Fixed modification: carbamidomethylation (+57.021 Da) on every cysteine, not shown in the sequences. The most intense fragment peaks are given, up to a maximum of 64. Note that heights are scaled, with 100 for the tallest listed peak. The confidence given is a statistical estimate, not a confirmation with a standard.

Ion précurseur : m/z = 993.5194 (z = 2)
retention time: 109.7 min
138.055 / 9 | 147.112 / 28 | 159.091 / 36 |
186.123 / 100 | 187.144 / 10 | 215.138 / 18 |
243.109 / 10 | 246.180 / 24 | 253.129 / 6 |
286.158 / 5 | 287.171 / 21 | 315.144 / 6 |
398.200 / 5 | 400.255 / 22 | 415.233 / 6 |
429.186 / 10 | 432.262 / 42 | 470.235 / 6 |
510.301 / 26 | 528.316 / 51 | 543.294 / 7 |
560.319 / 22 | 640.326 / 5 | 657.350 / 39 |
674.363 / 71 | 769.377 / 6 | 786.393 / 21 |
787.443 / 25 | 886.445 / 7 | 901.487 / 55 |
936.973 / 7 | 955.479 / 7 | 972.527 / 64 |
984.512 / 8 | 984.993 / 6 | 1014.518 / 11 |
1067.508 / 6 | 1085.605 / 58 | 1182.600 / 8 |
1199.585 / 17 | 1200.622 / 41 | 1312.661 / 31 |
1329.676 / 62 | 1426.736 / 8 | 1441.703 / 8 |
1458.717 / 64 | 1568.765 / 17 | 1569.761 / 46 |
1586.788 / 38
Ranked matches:
- LTGKQEEDLANINQWVK	99%
Chemical formula: C87H140N24O29
Matched intensity: 96%
Backbone bonds with an ion: 15 of 16
Fragment assignments: int(GK) 186.123, y5 674.363, y8 972.527, y12 1458.717, y11 1329.676, y9 1085.605, y7 901.487, b5 528.316, y13-NH3 1569.761, y3 432.262, y10 1200.622, b6 657.350, y13 1586.788, Imm-W 159.091, b12 1312.661, y1 147.112, b5-H2O 510.301, y6 787.443, y2 246.180, y4 560.319, b4 400.255, b7 786.393, int(TGK) 287.171, b2 215.138, b11 1199.585, y13-H2O 1568.765, b9 1014.518, int(NQW) 429.186, int(NQ) 243.109, a2 187.144, y12-NH3 1441.703, b13 1426.736, precursor-H2O 2+ 984.512, y4-NH3 543.294, y15 2+ 886.445, y16 2+ 936.973, int(QW) 315.144, precursor-NH3 2+ 984.993, b7-NH3 769.377, y3-NH3 415.233, int(NINQ) 470.235, b6-NH3 640.326

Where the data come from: Digestion was done with trypsin. The instrument was Q Exactive Plus.